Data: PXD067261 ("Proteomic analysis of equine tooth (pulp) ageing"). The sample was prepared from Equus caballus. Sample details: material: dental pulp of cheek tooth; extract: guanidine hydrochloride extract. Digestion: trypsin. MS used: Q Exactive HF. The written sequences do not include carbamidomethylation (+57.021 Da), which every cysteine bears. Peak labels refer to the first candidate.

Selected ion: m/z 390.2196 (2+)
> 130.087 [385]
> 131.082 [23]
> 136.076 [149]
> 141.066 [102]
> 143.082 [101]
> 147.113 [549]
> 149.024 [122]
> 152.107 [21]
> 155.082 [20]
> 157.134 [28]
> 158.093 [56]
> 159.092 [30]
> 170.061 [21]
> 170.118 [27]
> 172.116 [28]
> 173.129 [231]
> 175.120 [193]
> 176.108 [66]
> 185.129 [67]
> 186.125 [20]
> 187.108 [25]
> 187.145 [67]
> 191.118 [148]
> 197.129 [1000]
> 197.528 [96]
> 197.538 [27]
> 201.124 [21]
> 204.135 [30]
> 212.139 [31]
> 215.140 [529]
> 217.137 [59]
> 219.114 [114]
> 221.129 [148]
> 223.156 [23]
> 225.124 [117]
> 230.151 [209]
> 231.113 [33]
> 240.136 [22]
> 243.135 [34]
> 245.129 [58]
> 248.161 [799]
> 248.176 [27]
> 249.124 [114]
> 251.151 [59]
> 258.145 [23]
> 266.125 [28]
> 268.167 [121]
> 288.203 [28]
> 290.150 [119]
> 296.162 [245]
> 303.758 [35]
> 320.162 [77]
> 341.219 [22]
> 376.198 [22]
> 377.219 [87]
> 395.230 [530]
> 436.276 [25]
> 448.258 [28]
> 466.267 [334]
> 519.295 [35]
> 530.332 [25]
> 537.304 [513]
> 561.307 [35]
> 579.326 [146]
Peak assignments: {"147.113": "y1+", "248.161": "y2+", "395.230": "y3+", "466.267": "y4+", "537.304": "y5+", "243.135": "b2+", "130.087": "y1-NH3+", "230.151": "y2-H2O+", "377.219": "y3-H2O+", "448.258": "y4-H2O+", "519.295": "y5-H2O+", "225.124": "b2-H2O+", "296.162": "b3-H2O+", "215.140": "a2+", "143.082": "int. AA", "157.134": "int. LA-CO", "185.129": "int. LA", "191.118": "int. AF-CO", "219.114": "int. AF", "221.129": "int. FT-CO", "231.113": "int. FT-H2O", "249.124": "int. FT", "290.150": "int. AAF", "320.162": "int. AFT"}
Best match: ELAAFTK (99%)
Modified residues: none; Elemental formula: C36H58N8O11; Calculated monoisotopic mass: 778.4225 Da; Error: +2.7 ppm; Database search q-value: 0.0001; Protein: Protein S100 (S100A11, F7BND9); Location: 46-52; Organism: Equus caballus; Observed mass: 778.425 Da